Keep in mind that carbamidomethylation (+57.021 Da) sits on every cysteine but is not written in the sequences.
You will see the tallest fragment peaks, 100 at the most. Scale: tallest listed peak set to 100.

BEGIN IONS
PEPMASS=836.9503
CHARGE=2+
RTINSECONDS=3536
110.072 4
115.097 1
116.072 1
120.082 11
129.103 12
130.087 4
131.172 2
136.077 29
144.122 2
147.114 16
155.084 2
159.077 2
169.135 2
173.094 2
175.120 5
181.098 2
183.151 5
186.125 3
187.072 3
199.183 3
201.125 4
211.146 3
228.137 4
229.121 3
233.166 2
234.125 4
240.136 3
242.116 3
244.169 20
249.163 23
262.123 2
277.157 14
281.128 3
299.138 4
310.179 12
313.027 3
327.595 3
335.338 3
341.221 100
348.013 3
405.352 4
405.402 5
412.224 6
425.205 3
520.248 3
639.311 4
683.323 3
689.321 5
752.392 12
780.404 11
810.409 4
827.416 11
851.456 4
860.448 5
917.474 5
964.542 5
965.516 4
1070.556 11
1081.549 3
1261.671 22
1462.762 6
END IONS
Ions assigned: y(1)-H2O = 129.103; y(1)-NH3 = 130.087; imm(Y) = 136.077; y(1) = 147.114; a(2) = 183.151; b(2) = 211.146; internal PSN-H2O = 281.128; internal PSN = 299.138; y(2) = 310.179; b(4) = 412.224; y(3) = 425.205; y(5) = 639.311; y(6) = 752.392; y(14)++ = 780.404; y(7) = 851.456; y(8) = 964.542; y(11) = 1261.671; y(13) = 1462.762
Sequences that fit: {"LPSNPEAIVLDVDYK": "99%"}
Explained intensity: 35% | Cleavages seen: 10 of 14 | Neutral mass: 1671.886 Da | Stretches of unproven order: S3-N4, P5-A7, D11-V12

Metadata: The origin of the sample is Homo sapiens. Fragmented using HCD.